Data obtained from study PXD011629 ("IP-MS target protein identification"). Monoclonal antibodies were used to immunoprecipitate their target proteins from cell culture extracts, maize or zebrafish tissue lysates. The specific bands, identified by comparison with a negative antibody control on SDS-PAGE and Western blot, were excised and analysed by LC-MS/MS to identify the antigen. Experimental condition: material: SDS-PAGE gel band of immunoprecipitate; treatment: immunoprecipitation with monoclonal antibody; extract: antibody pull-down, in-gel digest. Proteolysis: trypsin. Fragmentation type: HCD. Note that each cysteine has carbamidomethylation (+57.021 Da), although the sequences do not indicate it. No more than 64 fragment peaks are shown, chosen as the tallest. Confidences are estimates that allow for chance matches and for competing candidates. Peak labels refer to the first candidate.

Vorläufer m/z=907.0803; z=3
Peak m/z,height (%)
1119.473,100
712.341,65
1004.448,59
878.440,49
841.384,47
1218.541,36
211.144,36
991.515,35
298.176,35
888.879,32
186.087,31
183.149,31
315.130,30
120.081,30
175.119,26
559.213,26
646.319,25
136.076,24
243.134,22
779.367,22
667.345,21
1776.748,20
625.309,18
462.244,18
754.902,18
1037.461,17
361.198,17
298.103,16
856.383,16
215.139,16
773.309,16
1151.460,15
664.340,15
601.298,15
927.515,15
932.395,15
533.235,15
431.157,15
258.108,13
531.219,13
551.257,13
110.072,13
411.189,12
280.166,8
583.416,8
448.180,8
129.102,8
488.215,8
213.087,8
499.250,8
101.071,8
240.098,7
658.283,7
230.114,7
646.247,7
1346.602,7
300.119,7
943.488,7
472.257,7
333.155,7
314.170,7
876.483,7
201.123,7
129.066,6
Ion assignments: 175.119 [y1 +R], 361.198 [y2 +W], 462.244 [y3 +T], 625.309 [y4 +Y], 712.341 [y5 +S], 841.384 [y6 +E], 1004.448 [y7 +Y], 1119.473 [y8 +D], 1218.541 [y9 +V], 1346.602 [y10 +Q], 1776.748 [y13 +PDW[Dioxidation]], 888.879 [y13 2+], 932.395 [y14 2+ +S], 1037.461 [y16 2+ +PL], 186.087 [b2 +GQ], 315.130 [b3 +E], 499.250 [b5 +LA], 646.319 [b6 +F], 943.488 [b9 +PLS], 298.103 [b3-NH3], 411.189 [b4-NH3], 183.149 [PL-CO internal], 201.123 [LS internal], 211.144 [PL internal], 213.087 [PD internal], 215.139 [EL-CO internal], 230.114 [QE-CO internal], 240.098 [QE-H2O internal], 243.134 [EL internal], 258.108 [QE internal], 280.166 [PLS-H2O internal], 298.176 [PLS internal], 300.119 [SPD internal], 314.170 [ELA internal], 431.157 [PDW[Dioxidation] internal], 559.213 [PDW[Dioxidation]Q internal], 658.283 [PDW[Dioxidation]QV internal], 773.309 [PDW[Dioxidation]QVD internal], 101.071 [Q immonium], 120.081 [F immonium], 136.076 [Y immonium]
Top hit: GQELAFPLSPDW[Dioxidation]QVDYESYTWR
Probability correct: 0.85
Other contenders: anything else (0.15)
Modified residues: dioxidation on W12 | Elemental formula: C125H171N29O40 | Share of listed intensity explained: 73% | Cleavages seen: 16 of 21 | Source protein: Elongation factor 1-gamma (EEF1G, P26641) | Residues: 379-400 | Organism: Homo sapiens | Precursor neutral mass: 2718.219 Da